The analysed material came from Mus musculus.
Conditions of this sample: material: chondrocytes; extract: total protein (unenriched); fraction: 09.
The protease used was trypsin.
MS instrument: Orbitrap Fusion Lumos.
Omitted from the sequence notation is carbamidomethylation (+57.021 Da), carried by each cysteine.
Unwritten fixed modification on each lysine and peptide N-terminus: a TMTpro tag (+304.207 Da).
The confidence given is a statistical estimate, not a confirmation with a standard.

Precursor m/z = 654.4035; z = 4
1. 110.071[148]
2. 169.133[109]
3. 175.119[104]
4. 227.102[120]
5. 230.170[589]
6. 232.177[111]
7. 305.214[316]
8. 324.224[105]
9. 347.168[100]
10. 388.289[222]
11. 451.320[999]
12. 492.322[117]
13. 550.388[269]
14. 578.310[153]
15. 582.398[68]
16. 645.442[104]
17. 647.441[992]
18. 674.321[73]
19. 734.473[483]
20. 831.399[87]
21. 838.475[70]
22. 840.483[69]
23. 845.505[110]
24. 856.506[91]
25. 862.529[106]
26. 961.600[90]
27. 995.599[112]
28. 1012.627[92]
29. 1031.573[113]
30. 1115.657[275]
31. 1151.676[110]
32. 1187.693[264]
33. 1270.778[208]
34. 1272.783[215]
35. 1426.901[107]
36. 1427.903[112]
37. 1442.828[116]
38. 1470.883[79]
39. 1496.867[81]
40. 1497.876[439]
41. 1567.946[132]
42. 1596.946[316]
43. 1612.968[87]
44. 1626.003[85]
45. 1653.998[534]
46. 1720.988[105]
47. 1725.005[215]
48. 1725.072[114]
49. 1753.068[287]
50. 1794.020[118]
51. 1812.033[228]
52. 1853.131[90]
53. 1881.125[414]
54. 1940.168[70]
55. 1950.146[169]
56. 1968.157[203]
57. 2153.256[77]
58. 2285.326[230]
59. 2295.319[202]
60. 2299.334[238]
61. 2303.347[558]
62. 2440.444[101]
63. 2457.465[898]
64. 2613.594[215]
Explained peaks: y1 +K 451.320 | y2 +V 550.388 | y3 +P 647.441 | y3^2 324.224 | y4 +S 734.473 | y5 +Q 862.529 | y6 +V 961.600 | y8 +PE 1187.693 | b3 +KEE 995.599 | b4 +K 1427.903 | b6 +PE 1653.998 | b7 +V 1753.068 | b8 +Q 1881.125 | b9 +S 1968.157 | y5-NH3 845.505 | b9-H2O 1950.146 | a6 1626.003 | a7 1725.072 | a8 1853.131 | a9 1940.168 | whole tag 305.214
Peptide call: KEEKPEVQSPVK
Posterior probability: 99%
Modified residues: only the fixed ones; Chemical formula: C93[13C]28H204N20[15N]8O33; Mass error: +0.0 ppm; Bond coverage: 8 of 11; From protein: (E3-independent) E2 ubiquitin-conjugating enzyme UBE2O (Ube2o, Q6ZPJ3); Location: 885-896